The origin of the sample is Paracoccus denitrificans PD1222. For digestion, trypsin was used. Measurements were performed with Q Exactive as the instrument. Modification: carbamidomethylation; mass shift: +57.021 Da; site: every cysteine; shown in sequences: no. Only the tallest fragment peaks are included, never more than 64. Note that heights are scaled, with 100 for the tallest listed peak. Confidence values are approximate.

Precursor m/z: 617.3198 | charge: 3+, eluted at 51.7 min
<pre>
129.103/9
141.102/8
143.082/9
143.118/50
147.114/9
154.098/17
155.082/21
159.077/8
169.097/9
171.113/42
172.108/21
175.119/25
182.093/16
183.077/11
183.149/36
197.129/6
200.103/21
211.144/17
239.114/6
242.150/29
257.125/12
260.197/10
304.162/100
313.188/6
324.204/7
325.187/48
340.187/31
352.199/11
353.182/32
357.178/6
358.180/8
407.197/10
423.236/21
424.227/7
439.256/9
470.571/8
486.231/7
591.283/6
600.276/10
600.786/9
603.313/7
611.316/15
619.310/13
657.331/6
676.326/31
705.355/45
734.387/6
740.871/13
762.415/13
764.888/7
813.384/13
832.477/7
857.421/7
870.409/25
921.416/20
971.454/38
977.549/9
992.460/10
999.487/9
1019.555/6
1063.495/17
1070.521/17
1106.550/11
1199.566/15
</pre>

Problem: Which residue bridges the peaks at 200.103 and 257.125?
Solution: The gap amounts to 57.022; the matching residue is glycine (G) at residue mass 57.021.

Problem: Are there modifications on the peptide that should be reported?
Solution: Modifications to report: none.

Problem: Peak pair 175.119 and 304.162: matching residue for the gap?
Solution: Measured gap 129.043 versus residue mass 129.043: a match to glutamate (E).

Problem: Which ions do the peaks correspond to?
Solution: y2 304.162, y13^2 705.355, y9 971.454, internal PI-28 183.149, b4-17 353.182, internal PIE 340.187, y6 676.326, y8 870.409, y1 175.119, b2 200.103, b5-18 423.236, a2 172.108, internal PI 211.144, y10 1070.521, b2-18 182.093, p-18^3 611.316, y11 1199.566, b8-18 762.415, y7 813.384, y5 619.310, y14^2 740.871, b3 257.125, b2-17 183.077, b4-18 352.199, y7^2 407.197, internal AP 169.097, internal PIEV 439.256, internal TG 159.077, internal AP-28 141.102, y9^2 486.231, b16-18^2 764.888, y11-18^2 591.283, b3-18 239.114, b11-18 1019.555

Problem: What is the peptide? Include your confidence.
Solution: QAGLAPIEVTGHGSIDER (prob. 99%)
Likely co-fragmented peptide: AVAAGM[+15.9949]NPMDLK, 2+, precursor 617.30. Ions: y1 147.114, b2 171.113, b3 242.150, y2 260.197, b4 313.188, y5 603.313, y8 921.416, y9 992.460, y10 1063.495